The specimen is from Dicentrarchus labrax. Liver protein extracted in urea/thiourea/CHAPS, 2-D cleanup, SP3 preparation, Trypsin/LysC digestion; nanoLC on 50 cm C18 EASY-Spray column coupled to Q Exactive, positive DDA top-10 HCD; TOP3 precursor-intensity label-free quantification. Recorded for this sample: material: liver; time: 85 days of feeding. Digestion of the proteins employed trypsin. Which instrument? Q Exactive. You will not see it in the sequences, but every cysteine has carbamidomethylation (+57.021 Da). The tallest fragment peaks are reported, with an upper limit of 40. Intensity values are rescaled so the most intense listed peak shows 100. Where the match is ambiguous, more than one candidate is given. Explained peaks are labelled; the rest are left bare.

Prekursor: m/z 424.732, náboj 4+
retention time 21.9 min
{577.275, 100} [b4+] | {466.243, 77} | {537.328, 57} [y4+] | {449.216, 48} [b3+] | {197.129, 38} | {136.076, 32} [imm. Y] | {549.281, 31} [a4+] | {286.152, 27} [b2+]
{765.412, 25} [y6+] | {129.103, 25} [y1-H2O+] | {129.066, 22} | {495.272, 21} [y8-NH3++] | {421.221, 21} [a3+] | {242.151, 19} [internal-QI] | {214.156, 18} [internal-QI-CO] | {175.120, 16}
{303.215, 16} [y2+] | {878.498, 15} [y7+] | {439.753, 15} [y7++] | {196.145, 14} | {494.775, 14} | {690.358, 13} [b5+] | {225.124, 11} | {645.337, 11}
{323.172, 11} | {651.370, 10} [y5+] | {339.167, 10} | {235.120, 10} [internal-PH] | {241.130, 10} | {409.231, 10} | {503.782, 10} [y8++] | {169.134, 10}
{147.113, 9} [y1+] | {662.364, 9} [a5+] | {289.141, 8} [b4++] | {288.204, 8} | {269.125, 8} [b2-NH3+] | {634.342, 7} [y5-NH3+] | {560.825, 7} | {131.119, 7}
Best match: REYQIQLNNPHRK
Reliability: 99%
Mods: none | Formula: C73H118N26O21 | Monoisotopic mass: 1694.8965 Da | Backbone bonds with an ion: 10 of 12 | Precursor neutral mass: 1694.899 Da